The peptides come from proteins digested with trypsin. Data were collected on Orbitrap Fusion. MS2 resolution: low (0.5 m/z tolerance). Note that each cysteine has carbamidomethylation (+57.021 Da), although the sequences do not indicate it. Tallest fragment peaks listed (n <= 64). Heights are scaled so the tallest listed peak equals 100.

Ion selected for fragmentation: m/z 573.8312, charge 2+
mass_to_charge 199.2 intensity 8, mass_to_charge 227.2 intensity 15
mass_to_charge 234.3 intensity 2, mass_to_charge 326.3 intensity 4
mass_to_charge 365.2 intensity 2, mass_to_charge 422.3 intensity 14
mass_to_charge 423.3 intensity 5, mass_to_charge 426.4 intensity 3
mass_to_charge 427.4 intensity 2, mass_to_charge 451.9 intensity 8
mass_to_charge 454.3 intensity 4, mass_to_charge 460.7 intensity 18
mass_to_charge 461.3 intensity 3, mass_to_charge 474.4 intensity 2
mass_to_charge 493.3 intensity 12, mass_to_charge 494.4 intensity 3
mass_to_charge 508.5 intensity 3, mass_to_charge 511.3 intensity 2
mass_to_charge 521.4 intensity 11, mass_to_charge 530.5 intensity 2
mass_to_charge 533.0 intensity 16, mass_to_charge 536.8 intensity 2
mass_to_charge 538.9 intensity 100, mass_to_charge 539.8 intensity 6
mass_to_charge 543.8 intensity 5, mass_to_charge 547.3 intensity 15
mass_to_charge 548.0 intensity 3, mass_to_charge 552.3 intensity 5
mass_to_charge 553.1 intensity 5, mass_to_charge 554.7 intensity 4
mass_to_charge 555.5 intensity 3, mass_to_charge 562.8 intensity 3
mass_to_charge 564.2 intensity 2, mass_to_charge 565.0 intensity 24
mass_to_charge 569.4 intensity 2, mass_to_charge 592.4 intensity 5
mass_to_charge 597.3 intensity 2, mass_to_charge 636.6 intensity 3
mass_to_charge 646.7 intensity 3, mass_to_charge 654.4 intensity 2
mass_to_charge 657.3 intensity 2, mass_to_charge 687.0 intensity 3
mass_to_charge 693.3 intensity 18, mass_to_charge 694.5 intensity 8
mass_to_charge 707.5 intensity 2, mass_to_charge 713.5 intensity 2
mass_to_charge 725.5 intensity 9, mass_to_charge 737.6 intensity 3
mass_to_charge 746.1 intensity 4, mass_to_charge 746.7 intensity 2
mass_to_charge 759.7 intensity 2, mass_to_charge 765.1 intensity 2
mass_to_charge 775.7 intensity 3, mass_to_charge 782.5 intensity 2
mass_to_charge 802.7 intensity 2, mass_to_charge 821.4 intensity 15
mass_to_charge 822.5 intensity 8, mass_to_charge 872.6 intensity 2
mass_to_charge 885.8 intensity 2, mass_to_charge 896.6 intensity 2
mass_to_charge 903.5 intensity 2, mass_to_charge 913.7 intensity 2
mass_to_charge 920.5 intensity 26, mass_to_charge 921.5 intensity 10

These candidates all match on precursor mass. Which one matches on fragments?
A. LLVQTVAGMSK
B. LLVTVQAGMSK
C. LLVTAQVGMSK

Selected: A, LLVQTVAGMSK.

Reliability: secure
Ions assigned: 199.2 is a2, 227.2 is b2, 326.3 is b3, 365.2 is y3, 422.3 is y4, 423.3 is y4+i, 454.3 is b4, 460.7 is y9²⁺, 493.3 is y5, 494.4 is y5+i, 555.5 is b5, 565.0 is p-H2O²⁺, 592.4 is y6, 654.4 is b6, 693.3 is y7, 694.5 is y7+i, 707.5 is b7-H2O, 725.5 is b7, 782.5 is b8, 821.4 is y8, 822.5 is y8+i, 896.6 is b9-NH3, 920.5 is y9, 921.5 is y9+i